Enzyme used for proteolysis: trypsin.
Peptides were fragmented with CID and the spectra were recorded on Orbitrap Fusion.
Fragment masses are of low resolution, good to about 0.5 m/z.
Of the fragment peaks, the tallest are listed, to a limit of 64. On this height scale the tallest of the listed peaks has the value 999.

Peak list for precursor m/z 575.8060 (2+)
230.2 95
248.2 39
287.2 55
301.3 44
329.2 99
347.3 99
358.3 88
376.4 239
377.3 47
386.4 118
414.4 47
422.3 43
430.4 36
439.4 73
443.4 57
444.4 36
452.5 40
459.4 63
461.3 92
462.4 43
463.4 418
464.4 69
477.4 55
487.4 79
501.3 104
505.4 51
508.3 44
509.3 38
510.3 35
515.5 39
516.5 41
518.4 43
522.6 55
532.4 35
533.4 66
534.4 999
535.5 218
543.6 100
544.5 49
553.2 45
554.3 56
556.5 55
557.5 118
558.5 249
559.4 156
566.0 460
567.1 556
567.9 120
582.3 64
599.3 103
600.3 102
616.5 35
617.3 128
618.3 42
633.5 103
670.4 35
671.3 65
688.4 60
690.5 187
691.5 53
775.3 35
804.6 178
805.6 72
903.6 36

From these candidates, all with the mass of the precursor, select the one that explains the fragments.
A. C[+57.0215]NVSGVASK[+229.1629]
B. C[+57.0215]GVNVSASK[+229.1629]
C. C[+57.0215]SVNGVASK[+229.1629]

C[+57.0215]SVNGVASK[+229.1629], option C.

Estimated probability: 0.99
Peak labels:
y1 376.4
y2 463.4
y3 534.4
y4 633.5
y5 690.5
y6 804.6
y7 903.6
b2 248.2
b3 347.3
b4 461.3
b5 518.4
b6 617.3
b7 688.4
y1-H2O 358.3
y3-H2O 516.5
y4-NH3 616.5
b2-H2O 230.2
b3-H2O 329.2
b5-NH3 501.3
b6-H2O 599.3
b7-H2O 670.4
b7-NH3 671.3
precursor-H2O 2+ 567.1
y1 iso1 377.3
y2 iso1 464.4
y3 iso1 535.5
b6 iso1 618.3
y5 iso1 691.5
y6 iso1 805.6